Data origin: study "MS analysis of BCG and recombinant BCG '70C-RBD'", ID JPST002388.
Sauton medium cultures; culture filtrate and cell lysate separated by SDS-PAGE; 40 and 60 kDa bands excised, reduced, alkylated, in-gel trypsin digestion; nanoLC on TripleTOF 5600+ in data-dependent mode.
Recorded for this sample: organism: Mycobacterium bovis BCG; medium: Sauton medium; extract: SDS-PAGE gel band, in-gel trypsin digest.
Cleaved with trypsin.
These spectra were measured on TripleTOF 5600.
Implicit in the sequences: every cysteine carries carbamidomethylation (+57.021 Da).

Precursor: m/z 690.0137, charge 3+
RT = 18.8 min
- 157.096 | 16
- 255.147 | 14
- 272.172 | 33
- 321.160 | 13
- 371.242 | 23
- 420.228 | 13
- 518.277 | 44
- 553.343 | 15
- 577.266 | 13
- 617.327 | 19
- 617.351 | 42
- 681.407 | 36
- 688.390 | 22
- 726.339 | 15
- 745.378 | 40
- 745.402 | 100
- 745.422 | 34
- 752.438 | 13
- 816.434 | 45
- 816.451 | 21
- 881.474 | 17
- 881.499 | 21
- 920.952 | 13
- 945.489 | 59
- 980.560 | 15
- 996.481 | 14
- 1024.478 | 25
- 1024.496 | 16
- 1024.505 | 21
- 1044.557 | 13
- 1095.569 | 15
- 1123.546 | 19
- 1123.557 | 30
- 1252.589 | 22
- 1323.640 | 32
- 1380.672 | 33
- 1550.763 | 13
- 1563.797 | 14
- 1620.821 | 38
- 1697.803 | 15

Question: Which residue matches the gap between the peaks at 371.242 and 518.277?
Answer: A gap of 147.035 fits methionine (M) with oxidation, residue mass 147.035.

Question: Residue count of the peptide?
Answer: 21 residues long.

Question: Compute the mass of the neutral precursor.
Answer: The calculation (m/z − 1.00728) × 3 returns 2067.019 Da.

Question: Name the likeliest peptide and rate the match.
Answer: VGAGYGPGHDLVEAGAVM[+15.9949]VPR
Match confidence: very high, 99%

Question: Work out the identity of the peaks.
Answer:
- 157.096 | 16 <b2>
- 255.147 | 14 <y2-NH3>
- 272.172 | 33 <y2>
- 321.160 | 13 <?>
- 371.242 | 23 <y3>
- 420.228 | 13 <?>
- 518.277 | 44 <y4>
- 553.343 | 15 <y5-CH4SO>
- 577.266 | 13 <?>
- 617.327 | 19 <?>
- 617.351 | 42 <y5>
- 681.407 | 36 <y7-CH4SO>
- 688.390 | 22 <y6>
- 726.339 | 15 <b16++>
- 745.378 | 40 <?>
- 745.402 | 100 <y7>
- 745.422 | 34 <?>
- 752.438 | 13 <y8-CH4SO>
- 816.434 | 45 <y8>
- 816.451 | 21 <?>
- 881.474 | 17 <?>
- 881.499 | 21 <y9-CH4SO>
- 920.952 | 13 <y18++>
- 945.489 | 59 <y9>
- 980.560 | 15 <y10-CH4SO>
- 996.481 | 14 <a11>
- 1024.478 | 25 <b11>
- 1024.496 | 16 <?>
- 1024.505 | 21 <?>
- 1044.557 | 13 <y10>
- 1095.569 | 15 <a12>
- 1123.546 | 19 <?>
- 1123.557 | 30 <b12>
- 1252.589 | 22 <b13>
- 1323.640 | 32 <b14>
- 1380.672 | 33 <b15>
- 1550.763 | 13 <b17>
- 1563.797 | 14 <y15>
- 1620.821 | 38 <y16>
- 1697.803 | 15 <b18>

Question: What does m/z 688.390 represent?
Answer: At m/z 688.390: y6, corresponding to the last 6 residues (AVMVPR), charge 1+.